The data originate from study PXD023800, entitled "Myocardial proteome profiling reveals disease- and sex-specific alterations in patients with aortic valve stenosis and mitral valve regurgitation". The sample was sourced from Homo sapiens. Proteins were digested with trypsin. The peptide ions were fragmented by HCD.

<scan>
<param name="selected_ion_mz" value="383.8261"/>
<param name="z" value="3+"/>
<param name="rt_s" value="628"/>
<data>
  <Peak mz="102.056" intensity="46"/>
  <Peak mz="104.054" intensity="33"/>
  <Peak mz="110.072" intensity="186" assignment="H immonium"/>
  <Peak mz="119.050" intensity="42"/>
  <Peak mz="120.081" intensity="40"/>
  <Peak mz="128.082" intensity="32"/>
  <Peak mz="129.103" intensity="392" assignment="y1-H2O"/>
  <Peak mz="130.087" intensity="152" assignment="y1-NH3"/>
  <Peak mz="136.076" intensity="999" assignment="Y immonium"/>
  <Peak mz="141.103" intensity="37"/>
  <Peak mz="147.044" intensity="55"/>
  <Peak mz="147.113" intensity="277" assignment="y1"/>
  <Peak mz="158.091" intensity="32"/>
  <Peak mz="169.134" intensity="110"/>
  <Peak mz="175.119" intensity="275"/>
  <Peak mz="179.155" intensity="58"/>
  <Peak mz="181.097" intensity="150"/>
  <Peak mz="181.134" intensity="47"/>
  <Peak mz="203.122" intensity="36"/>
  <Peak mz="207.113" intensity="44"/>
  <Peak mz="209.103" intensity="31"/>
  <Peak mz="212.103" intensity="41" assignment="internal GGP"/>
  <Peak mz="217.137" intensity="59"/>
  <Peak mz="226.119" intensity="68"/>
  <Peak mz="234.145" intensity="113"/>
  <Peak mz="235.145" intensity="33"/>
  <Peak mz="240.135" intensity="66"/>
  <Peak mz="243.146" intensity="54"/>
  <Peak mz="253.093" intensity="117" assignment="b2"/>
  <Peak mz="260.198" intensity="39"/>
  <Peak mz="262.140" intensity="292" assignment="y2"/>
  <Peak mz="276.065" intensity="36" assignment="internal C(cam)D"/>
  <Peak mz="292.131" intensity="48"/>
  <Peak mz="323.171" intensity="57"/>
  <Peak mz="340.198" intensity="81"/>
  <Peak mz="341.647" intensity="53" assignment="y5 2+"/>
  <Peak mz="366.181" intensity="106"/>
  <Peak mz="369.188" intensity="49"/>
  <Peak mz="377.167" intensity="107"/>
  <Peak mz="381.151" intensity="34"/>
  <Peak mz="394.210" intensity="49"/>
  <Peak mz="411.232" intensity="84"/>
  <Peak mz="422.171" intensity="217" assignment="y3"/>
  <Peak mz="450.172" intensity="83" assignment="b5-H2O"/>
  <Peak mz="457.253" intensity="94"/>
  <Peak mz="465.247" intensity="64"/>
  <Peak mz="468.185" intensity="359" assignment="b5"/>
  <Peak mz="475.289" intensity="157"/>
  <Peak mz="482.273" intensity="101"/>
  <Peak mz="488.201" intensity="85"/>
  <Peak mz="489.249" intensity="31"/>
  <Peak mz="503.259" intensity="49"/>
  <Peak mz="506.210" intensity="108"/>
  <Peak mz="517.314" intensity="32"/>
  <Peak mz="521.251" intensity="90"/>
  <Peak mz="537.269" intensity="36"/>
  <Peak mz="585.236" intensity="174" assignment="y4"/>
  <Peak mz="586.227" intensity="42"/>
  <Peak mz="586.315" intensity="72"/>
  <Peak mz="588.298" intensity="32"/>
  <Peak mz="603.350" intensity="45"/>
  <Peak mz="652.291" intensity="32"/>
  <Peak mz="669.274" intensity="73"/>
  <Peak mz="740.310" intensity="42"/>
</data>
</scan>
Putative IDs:
1) DHTGGPYC(cam)DK (prob. 0.99)
Modifications: carbamidomethylation on C8 | Chemical formula: C47H68N14O18S | Theoretical neutral mass: 1148.4557 Da | Error: +0.7 ppm | Bonds covered: 6 of 9 | Order taken from the database: D1-H2, T3-G5